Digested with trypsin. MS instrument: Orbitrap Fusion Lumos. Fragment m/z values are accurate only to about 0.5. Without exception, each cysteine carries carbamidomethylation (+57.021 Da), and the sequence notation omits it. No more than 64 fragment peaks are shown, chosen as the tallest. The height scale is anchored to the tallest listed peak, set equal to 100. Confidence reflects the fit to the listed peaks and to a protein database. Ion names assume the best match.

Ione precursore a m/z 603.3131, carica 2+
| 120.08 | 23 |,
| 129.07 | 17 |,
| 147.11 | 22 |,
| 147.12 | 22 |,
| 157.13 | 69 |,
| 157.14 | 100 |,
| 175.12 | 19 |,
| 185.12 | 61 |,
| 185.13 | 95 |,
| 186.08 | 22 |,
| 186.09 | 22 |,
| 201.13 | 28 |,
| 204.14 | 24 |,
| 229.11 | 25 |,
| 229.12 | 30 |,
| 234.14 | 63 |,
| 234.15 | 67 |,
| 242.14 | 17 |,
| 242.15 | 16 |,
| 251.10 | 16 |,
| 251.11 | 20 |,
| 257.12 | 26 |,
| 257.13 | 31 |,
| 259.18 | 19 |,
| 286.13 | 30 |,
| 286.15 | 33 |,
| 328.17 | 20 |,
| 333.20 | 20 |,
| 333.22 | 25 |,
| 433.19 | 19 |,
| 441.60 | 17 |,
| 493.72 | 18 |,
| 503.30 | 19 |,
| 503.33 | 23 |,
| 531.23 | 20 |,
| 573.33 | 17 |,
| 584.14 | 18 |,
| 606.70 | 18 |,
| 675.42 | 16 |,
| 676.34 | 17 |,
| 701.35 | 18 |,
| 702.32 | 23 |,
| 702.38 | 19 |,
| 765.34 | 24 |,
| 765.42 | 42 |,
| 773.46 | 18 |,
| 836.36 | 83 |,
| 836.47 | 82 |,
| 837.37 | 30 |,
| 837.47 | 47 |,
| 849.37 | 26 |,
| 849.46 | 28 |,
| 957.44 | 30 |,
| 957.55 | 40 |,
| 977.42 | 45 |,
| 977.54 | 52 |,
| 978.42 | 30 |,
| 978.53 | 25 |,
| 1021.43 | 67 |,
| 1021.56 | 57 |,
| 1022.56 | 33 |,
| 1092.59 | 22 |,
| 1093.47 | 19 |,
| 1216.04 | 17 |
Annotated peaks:
  147.11 y1
  234.15 y2
  333.22 y3
  503.33 y5
  765.42 y7
  836.36 y8
  1021.43 y10
  1092.59 y11
  185.13 b2
  242.14 b3
  129.07 y1-H2O
  157.14 a2
  1093.47 y11 M+1
ID: LAGQADM(+15.99)GLVSK
Conf.: 99%
Modified residues: oxidation on M7
Error: -0.4 ppm
Bond coverage: 9 of 11
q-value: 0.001
Precursor neutral mass: 1204.612 Da